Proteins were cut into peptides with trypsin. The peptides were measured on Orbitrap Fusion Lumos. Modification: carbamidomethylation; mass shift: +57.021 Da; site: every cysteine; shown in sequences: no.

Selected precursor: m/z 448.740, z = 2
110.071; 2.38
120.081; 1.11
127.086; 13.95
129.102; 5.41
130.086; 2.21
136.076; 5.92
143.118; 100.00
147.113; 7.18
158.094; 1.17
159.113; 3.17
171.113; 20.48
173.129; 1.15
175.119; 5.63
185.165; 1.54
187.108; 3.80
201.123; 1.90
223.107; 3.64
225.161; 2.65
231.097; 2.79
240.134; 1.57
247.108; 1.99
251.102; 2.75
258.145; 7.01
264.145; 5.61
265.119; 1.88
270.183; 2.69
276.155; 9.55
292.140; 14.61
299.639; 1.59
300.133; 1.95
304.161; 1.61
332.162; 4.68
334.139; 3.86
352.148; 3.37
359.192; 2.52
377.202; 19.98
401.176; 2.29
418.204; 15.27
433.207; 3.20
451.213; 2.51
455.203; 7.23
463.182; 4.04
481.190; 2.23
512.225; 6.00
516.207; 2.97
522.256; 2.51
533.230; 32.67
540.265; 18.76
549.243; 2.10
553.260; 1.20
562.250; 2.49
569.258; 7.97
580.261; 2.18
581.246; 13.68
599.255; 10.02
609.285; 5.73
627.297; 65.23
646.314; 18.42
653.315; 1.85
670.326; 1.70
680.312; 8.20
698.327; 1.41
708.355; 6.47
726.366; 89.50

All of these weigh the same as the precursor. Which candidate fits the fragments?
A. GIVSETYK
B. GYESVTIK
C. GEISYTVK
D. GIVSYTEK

Selected: D, GIVSYTEK.

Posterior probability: 0.99
Annotation: y1-18 129.102, y1-17 130.086, immonium Y 136.076, a2 143.118, y1 147.113, int. VS-28 159.113, b2 171.113, int. VS 187.108, int. SY-28 223.107, int. TE 231.097, int. YT-18 247.108, int. SY 251.102, y2-18 258.145, int. YT 265.119, b3 270.183, y2 276.155, int. SYT-18 334.139, int. SYT 352.148, y3-18 359.192, y3 377.202, int. SYTE 481.190, y4-18 522.256, y4 540.265, y5-18 609.285, y5 627.297, y6-18 708.355, y6 726.366